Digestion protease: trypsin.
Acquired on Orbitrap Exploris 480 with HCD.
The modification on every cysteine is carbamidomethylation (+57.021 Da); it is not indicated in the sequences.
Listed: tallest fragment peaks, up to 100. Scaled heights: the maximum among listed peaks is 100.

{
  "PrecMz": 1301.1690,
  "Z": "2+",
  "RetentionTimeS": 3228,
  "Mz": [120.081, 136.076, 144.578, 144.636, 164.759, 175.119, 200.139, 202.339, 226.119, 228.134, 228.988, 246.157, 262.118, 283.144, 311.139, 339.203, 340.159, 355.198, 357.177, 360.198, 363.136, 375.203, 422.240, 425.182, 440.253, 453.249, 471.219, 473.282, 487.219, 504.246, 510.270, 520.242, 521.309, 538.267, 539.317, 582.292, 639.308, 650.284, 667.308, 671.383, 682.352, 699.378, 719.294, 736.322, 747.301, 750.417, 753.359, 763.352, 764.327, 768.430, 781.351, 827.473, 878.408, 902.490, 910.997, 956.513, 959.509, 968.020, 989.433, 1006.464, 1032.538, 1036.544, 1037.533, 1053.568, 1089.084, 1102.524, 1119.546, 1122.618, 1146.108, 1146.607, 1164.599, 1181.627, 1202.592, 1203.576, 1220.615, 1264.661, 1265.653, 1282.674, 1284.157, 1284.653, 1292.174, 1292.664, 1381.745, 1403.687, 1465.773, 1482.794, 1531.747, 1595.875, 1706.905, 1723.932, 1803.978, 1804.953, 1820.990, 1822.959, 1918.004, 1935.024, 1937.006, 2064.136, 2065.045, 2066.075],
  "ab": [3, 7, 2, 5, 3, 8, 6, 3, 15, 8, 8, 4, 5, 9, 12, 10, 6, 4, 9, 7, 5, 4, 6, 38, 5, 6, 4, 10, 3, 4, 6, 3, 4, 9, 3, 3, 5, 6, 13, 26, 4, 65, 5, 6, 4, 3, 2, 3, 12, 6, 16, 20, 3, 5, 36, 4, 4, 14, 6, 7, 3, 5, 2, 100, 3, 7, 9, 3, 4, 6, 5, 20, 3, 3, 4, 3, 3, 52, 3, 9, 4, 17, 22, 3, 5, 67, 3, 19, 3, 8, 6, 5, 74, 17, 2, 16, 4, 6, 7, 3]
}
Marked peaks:
175.119,y1 +R
246.157,y2 +A
360.198,y3 +N
473.282,y4 +L
699.378,y6 +PE
827.473,y7 +K
956.513,y8 +E
1053.568,y9 +P
1181.627,y10 +Q
1282.674,y11 +T
1381.745,y12 +V
1482.794,y13 +T
1595.875,y14 +I
1723.932,y15 +Q
1820.990,y16 +P
910.997,y16(2+)
1935.024,y17 +N
968.020,y17(2+)
1032.538,y18(2+) +E
1089.084,y19(2+) +L
1146.108,y20(2+) +N
311.139,b2 +YF
425.182,b3 +N
538.267,b4 +L
667.308,b5 +E
781.351,b6 +N
878.408,b7 +P
1006.464,b8 +Q
1119.546,b9 +I
682.352,y6-NH3
1036.544,y9-NH3
1164.599,y10-NH3
1264.661,y11-H2O
1265.653,y11-NH3
1465.773,y13-NH3
1706.905,y15-NH3
902.490,y16-NH3(2+)
1918.004,y17-NH3
959.509,y17-NH3(2+)
650.284,b5-NH3
764.327,b6-NH3
989.433,b8-NH3
1102.524,b9-NH3
1202.592,b10-H2O
1203.576,b10-NH3
1403.687,b12-NH3
1531.747,b13-NH3
283.144,a2
510.270,a4
753.359,a6
1292.174,p-H2O(2+)
1292.664,p-NH3(2+)
200.139,internal-NL-CO
226.119,internal-PQ
228.134,internal-NL
262.118,internal-FN
339.203,internal-PQI
340.159,internal-NPQ
355.198,internal-PEK
357.177,internal-NLE
375.203,internal-FNL
440.253,internal-PQIT
471.219,internal-NLEN
504.246,internal-FNLE
539.317,internal-PQITV
120.081,immonium F
136.076,immonium Y
1146.607,y20(2+) 13C
Hits: {"YFNLENPQITVTQPEKPELNAR": "very high"}
Chemical formula: C116H181N31O37
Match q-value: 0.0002
Residues whose order the peaks leave open: Y1-F2, P17-E18